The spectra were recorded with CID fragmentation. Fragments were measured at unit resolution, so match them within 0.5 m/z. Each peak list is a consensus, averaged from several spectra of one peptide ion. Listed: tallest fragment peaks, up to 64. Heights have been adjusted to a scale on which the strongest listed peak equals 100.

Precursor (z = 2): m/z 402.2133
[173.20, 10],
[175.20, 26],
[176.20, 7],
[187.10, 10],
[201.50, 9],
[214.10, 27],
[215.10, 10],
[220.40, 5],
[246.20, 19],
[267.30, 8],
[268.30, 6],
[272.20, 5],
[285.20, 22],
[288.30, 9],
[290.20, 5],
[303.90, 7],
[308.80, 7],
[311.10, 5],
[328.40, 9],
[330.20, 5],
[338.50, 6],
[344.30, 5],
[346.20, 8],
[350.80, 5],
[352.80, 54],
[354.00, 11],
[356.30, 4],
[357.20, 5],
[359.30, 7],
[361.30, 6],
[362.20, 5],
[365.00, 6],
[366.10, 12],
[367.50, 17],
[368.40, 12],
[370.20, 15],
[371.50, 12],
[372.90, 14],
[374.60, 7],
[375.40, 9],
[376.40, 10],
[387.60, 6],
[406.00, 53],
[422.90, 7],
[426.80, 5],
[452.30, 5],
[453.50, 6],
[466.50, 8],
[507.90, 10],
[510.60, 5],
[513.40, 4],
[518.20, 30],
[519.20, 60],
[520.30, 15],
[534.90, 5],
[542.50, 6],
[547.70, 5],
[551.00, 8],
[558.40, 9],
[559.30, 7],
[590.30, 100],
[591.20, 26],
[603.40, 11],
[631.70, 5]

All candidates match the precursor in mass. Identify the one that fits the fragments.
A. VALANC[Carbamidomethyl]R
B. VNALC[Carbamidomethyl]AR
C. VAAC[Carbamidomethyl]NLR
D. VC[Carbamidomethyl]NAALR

The peptide is VNALC[Carbamidomethyl]AR (B).

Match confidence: 0.99
Fragment assignments: 590.30: y5 | 519.20: y4 | 352.80: y6(2+) | 406.00: y3 | 214.10: b2 | 175.20: y1 | 591.20: y5 isotope | 285.20: b3 | 246.20: y2 | 520.30: y4 isotope | 558.40: b5